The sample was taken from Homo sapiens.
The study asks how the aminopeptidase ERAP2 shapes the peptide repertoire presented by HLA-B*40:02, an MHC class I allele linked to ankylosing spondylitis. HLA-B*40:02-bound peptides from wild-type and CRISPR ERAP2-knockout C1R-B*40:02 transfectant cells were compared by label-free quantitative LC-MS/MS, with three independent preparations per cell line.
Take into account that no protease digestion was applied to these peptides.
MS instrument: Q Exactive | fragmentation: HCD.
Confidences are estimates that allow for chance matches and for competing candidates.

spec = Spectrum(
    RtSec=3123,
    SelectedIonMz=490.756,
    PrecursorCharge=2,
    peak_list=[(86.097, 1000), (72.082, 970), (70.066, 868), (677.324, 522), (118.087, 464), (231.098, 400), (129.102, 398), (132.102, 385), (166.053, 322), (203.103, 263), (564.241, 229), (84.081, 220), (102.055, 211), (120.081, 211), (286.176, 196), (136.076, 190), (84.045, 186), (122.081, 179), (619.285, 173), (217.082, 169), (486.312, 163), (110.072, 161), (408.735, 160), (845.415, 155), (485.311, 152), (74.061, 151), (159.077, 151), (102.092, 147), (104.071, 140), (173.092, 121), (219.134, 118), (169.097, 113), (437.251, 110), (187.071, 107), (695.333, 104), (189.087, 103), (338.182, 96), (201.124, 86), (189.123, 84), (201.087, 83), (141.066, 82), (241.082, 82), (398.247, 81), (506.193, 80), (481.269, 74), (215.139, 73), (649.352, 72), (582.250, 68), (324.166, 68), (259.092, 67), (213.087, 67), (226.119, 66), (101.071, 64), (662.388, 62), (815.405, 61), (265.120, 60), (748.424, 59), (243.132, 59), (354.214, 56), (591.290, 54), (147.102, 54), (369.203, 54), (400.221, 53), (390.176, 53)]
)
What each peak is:
70.066,immonium P
72.082,immonium V
84.045,immonium E-H2O
86.097,immonium L/I
102.055,a1
110.072,immonium H
118.087,y1
169.097,PA internal
189.123,y2
231.098,a2
241.082,b2-H2O
259.092,b2
286.176,y3
324.166,VSH internal
338.182,SHI internal
437.251,VSHI internal
564.241,b5-H2O
582.250,b5
677.324,b6-H2O
695.333,b6
845.415,b8-H2O
Assignment: EEVSHIPAV 0.99
PTMs: none
Molecular formula: C43H69N11O15
Explained intensity: 53%
Bonds covered: 5 of 8
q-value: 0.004
Protein match: HLA class II histocompatibility antigen gamma chain (CD74, P04233)
Residues: 215-223
Protein's organism: Homo sapiens